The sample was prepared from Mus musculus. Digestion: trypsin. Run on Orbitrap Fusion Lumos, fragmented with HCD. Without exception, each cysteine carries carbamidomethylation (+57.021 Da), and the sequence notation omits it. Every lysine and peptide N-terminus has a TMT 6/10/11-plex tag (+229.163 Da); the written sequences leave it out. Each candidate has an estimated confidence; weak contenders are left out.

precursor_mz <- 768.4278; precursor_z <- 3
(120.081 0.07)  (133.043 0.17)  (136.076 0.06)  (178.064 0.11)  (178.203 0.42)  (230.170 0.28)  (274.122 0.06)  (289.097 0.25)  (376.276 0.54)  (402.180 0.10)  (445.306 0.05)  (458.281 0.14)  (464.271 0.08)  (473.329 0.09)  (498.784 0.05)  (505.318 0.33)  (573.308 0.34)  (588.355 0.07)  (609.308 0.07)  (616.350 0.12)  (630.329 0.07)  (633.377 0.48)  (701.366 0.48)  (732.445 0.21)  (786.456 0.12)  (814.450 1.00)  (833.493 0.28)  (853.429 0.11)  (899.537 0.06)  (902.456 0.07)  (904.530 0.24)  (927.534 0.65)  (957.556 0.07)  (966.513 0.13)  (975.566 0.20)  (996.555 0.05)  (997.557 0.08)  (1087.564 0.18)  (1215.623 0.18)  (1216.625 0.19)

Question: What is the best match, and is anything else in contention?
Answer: LDN(deam)GALLCQLAATVQEK (almost certain, 99%)

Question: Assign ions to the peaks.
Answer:
814.450  b6
927.534  b7
376.276  y1
633.377  y3
701.366  b5
573.308  b3
505.318  y2
230.170  tag ion
833.493  y5
289.097  internal CQ
904.530  y6
732.445  y4
975.566  y7
1216.625  b9 13C
1215.623  b9
1087.564  b8
133.043  imm. C(cam)
458.281  b2
786.456  a6
616.350  y3-17
402.180  internal LCQ
630.329  b4
957.556  y7-18
899.537  a7
274.122  internal LC

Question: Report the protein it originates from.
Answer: Growth arrest-specific protein 2 (Gas2, P11862), residues 62 to 78.

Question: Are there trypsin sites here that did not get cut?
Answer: There are none.

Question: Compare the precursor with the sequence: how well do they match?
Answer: Theoretical m/z 768.4276; mass error +0.3 ppm.